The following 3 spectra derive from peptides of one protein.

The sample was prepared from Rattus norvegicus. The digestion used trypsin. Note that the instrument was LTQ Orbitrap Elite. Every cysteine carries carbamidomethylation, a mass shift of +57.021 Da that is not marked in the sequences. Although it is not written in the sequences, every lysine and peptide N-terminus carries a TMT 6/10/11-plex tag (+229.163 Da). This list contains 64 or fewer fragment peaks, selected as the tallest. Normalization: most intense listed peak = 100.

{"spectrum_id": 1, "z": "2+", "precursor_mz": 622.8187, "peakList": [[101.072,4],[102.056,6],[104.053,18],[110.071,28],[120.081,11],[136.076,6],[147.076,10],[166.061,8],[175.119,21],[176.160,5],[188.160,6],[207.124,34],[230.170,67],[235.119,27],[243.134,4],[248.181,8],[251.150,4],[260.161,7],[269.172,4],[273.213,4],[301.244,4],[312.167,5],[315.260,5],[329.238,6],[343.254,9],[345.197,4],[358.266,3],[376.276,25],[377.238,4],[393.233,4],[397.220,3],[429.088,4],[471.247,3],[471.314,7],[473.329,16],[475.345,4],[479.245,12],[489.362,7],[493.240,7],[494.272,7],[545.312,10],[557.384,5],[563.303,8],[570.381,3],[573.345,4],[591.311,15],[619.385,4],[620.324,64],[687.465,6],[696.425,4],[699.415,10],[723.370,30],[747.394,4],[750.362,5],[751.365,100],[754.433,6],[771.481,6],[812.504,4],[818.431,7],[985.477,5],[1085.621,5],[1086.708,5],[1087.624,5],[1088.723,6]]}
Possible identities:
* FGEGMPHLQ, probability 0.99
Fragment matches:
mz,ion
101.072,immonium Q
102.056,immonium E
104.053,immonium M
110.071,immonium H
120.081,immonium F
147.076,y1
230.170,tag ion
243.134,y2-NH3
260.161,y2
377.238,b1
397.220,y3
479.245,int. MPHL
493.240,b7++
494.272,y4
563.303,b3
620.324,b4
723.370,a5
751.365,b5
985.477,b7

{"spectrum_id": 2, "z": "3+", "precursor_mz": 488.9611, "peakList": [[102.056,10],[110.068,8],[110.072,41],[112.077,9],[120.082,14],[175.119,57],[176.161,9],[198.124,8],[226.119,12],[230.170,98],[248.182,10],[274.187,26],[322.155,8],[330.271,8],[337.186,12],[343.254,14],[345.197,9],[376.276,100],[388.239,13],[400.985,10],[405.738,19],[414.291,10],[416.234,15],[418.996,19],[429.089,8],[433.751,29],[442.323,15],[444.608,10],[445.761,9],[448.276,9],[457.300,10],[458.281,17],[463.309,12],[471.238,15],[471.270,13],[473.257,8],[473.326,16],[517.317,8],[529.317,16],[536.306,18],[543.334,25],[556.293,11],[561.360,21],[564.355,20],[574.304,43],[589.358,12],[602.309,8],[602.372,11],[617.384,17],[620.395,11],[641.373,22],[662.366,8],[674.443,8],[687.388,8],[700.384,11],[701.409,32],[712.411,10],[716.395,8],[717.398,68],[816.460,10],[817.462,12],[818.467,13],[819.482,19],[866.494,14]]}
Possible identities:
* GTTLDLATSK, probability 0.99
Fragment matches:
mz,ion
230.170,tag ion
376.276,y1
388.239,b2
463.309,y2
564.355,y3
602.372,b4
617.384,y4-H2O
717.398,b5

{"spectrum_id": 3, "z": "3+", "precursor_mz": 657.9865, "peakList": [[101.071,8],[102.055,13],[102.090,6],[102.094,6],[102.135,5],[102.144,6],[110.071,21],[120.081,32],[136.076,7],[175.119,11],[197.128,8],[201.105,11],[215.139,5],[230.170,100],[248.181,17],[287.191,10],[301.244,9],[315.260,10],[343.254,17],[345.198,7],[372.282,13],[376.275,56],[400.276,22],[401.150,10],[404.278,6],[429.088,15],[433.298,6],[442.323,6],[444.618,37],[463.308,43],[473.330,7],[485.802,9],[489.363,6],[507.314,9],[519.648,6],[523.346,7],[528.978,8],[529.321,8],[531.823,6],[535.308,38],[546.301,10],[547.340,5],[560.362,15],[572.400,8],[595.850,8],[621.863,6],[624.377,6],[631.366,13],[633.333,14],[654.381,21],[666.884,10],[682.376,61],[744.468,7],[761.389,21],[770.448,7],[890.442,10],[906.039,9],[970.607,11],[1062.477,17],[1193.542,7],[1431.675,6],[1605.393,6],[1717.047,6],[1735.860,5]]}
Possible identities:
* GTFFPMGDEGASSQVGR, probability 0.99
Fragment matches:
mz,ion
101.071,immonium Q
102.055,immonium E
120.081,immonium F
175.119,y1
230.170,tag ion
287.191,b1
401.150,int. PMGD
507.314,a3
535.308,b3
546.301,y5
633.333,y6
654.381,a4
682.376,b4
761.389,y8
890.442,y9
1062.477,y11

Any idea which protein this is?
Protein deacetylase HDAC6 (Hdac6, A0A8I6GM68).

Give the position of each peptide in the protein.
GTFFPMGDEGASSQVGR (707-723), GTTLDLATSK (947-956), FGEGMPHLQ (1175-1183).

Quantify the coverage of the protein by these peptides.
Covered residues: 36/1183 (3%).